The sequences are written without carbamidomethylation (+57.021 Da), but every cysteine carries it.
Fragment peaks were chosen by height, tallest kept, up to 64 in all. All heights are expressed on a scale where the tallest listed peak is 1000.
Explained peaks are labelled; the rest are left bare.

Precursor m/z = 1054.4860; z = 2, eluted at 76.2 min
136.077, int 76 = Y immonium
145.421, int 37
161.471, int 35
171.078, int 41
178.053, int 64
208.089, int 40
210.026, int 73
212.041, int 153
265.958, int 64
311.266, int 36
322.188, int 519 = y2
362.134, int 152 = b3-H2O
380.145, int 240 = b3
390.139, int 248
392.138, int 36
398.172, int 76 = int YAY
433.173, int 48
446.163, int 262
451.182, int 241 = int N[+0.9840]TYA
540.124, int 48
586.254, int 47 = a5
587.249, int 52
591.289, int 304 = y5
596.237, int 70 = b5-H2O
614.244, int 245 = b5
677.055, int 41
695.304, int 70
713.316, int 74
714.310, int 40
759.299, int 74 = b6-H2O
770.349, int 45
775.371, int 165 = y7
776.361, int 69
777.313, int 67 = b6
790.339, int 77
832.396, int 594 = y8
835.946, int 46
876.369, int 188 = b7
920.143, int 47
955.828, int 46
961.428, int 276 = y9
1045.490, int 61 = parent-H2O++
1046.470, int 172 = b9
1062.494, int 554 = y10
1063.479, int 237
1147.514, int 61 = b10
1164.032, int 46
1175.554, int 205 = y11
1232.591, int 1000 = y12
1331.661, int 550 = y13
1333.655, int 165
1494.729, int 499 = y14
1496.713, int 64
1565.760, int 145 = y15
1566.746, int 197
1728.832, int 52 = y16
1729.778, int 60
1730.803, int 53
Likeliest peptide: YN[+0.9840]TYAYVGLTEGPSPGDFR (prob. 98%)
Molecular formula: C96H134N22O32; Intensity explained: 72%; Bond coverage: 12 of 18; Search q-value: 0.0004; Neutral mass: 2106.957 Da; Order not shown by the fragments: Y1-T3, P13-S14, P15-D17, F18-R19

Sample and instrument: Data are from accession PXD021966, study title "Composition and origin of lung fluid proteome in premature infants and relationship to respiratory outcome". The sample analysed here came from Homo sapiens. The digestion used trypsin. Tandem mass spectra were obtained on Q Exactive by means of HCD fragmentation.